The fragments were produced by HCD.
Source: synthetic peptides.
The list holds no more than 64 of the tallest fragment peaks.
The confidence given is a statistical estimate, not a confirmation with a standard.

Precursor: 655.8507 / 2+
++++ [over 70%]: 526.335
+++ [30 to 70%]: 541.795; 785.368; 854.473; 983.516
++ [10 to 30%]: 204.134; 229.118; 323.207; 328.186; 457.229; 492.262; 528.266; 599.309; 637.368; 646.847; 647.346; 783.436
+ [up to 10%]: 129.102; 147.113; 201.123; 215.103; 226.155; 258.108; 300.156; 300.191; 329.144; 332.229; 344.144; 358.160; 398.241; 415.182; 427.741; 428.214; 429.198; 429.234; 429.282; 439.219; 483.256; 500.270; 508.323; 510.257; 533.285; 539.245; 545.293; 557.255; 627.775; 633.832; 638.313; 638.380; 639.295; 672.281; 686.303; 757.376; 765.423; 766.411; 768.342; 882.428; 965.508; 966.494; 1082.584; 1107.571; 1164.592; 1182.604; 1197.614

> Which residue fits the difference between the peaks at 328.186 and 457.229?
Peak-to-peak difference 129.043; matches glutamate (E), residue mass 129.043.

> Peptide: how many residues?
Its length is 12 residues.

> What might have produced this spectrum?
#1 LDVEAQEPPKGK - secure, 99%

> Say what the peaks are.
147.113: y1 +K
204.134: y2 +G
332.229: y3 +K
429.282: y4 +P
526.335: y5 +P
783.436: y7 +QE
854.473: y8 +A
427.741: y8^2
983.516: y9 +E
492.262: y9^2
1082.584: y10 +V
541.795: y10^2
1197.614: y11 +D
599.309: y11^2
229.118: b2 +LD
328.186: b3 +V
457.229: b4 +E
528.266: b5 +A
785.368: b7 +QE
882.428: b8 +P
1107.571: b10 +PK
1164.592: b11 +G
129.102: y1-18
637.368: y6-18
765.423: y7-18
766.411: y7-17
965.508: y9-18
966.494: y9-17
483.256: y9-18^2
533.285: y10-17^2
439.219: b4-18
510.257: b5-18
638.313: b6-18
639.295: b6-17
768.342: b7-17
201.123: a2
300.191: a3
429.234: a4
500.270: a5
757.376: a7
646.847: p-18^2
215.103: internal-DV
226.155: internal-PK
258.108: internal-QE
300.156: internal-VEA
323.207: internal-PPK
329.144: internal-EAQ
344.144: internal-DVE
415.182: internal-DVEA
428.214: internal-VEAQ
647.346: p-18^2 iso1